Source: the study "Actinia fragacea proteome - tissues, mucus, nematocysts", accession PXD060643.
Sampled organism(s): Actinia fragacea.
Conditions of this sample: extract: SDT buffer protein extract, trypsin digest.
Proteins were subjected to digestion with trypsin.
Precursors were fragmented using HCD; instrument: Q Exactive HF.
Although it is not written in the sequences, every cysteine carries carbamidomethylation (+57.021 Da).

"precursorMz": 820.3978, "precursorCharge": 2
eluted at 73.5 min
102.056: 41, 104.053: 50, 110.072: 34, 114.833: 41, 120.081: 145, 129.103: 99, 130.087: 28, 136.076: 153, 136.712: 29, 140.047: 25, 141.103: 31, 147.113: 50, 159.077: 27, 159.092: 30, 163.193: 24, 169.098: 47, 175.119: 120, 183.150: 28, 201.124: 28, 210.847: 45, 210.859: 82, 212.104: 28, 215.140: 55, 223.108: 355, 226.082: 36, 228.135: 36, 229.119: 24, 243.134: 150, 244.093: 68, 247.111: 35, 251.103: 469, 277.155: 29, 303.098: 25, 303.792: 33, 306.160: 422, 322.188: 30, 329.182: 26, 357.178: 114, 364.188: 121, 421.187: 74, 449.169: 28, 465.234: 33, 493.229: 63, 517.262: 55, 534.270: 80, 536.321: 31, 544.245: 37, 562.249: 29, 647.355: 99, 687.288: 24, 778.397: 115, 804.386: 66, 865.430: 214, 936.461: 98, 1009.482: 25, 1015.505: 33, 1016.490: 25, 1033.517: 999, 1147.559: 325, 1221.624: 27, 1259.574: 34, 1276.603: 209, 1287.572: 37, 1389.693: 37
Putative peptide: SYLENPASMLIDMR
Certainty: firm, 99%
Theoretical neutral mass: 1638.7746 Da
Intensity explained: 81%
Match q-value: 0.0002
Protein match: Dihydrolipoamide acetyltransferase component of pyruvate dehydrogenase complex (LOC116303664, A0A6P8IQC1)
Precursor neutral mass: 1638.781 Da
Order not shown by the fragments: S1-Y2
Identified fragments:
imm(E): 102.056
imm(M): 104.053
imm(Y): 136.076
int PA-CO: 141.103
int AS: 159.077
int PA: 169.098
y1: 175.119
int ID-CO: 201.124
int NP: 212.104
int LE-CO: 215.140
a2: 223.108
int EN-H2O: 226.082
int ID: 229.119
int LE: 243.134
int EN: 244.093
b2: 251.103
int YL: 277.155
y2: 306.160
int LEN: 357.178
b3: 364.188
y3: 421.187
a4: 465.234
b4: 493.229
y9++: 517.262
y4: 534.270
y5: 647.355
y6: 778.397
y7: 865.430
y8: 936.461
y9-H2O: 1015.505
y9-NH3: 1016.490
y9: 1033.517
y10: 1147.559
y11-NH3: 1259.574
y11: 1276.603
y12: 1389.693